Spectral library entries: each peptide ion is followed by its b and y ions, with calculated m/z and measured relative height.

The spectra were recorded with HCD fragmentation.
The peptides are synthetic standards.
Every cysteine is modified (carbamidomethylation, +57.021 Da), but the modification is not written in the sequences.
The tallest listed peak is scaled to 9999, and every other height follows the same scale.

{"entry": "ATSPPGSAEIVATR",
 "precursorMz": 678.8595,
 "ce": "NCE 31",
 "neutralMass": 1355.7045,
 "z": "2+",
 "ms2": [[175.119,100,"y1"],[347.204,200,"y3"],[446.272,200,"y4"],[500.775,1700,"y10^2"],[549.301,9999,"y11^2"],[559.356,200,"y5"],[592.817,500,"y12^2"],[688.399,200,"y6"],[759.436,300,"y7"],[846.468,300,"y8"],[903.489,600,"y9"],[1000.542,3200,"y10"],[1097.595,700,"y11"],[1184.627,200,"y12"]]}

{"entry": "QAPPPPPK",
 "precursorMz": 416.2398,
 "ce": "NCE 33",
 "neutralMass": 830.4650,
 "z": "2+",
 "ms2": [[147.113,5200,"y1"],[200.103,700,"b2"],[244.166,6601,"y2"],[268.166,900,"y5^2"],[297.156,4899,"b3"],[341.218,8998,"y3"],[394.208,8998,"b4"],[438.271,9999,"y4"],[491.261,3899,"b5"],[535.324,9901,"y5"],[588.314,1100,"b6"]]}

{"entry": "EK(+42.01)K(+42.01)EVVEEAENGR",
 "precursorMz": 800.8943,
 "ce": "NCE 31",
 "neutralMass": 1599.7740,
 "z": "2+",
 "ms2": [[300.155,4799,"b2"],[346.183,1999,"y3"],[399.224,1500,"b6^2"],[470.261,1899,"b3"],[475.226,1700,"y4"],[546.263,2700,"y5"],[599.304,400,"b4"],[675.306,2900,"y6"],[804.348,6201,"y7"],[903.417,9999,"y8"],[1002.485,6699,"y9"],[1131.528,8100,"y10"],[1301.633,5297,"y11"]]}

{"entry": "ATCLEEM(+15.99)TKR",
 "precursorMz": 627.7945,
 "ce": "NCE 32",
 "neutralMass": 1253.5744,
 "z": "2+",
 "ms2": [[173.092,2099,"b2"],[175.119,2400,"y1"],[303.214,400,"y2"],[333.123,3100,"b3"],[404.262,1200,"y3"],[446.207,400,"b4"],[461.737,500,"y7^2"],[541.752,9999,"y8^2"],[551.297,1300,"y4"],[575.249,300,"b5"],[592.276,4199,"y9^2"],[680.340,3999,"y5"],[809.382,9198,"y6"],[922.466,6201,"y7"],[1082.497,3899,"y8"]]}

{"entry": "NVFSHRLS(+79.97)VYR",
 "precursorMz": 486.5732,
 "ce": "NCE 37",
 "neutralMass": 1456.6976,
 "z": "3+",
 "ms2": [[175.119,9999,"y1"],[214.119,3601,"b2"],[338.182,1800,"y2"],[437.251,1800,"y3"],[505.750,700,"y7^2"],[511.234,1700,"b8^2"],[549.266,900,"y8^2"],[622.800,800,"y9^2"],[672.335,700,"y10^2"],[873.434,1700,"y6"]]}

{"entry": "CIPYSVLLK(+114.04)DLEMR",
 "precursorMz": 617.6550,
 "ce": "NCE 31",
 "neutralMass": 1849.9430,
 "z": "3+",
 "ms2": [[175.119,700,"y1"],[274.122,3300,"b2"],[306.159,1700,"y2"],[332.160,200,"y5^2"],[435.202,1000,"y3"],[509.771,900,"y7^2"],[548.286,1700,"y4"],[566.313,900,"y8^2"],[615.847,200,"y9^2"],[659.363,800,"y10^2"],[663.313,3701,"y5"],[720.339,300,"b6"],[740.895,500,"y11^2"],[789.421,9999,"y12^2"],[833.423,300,"b7"],[905.451,3899,"y6"],[1018.535,3601,"y7"],[1131.619,3100,"y8"],[1230.688,800,"y9"],[1317.719,1700,"y10"],[1480.783,300,"y11"]]}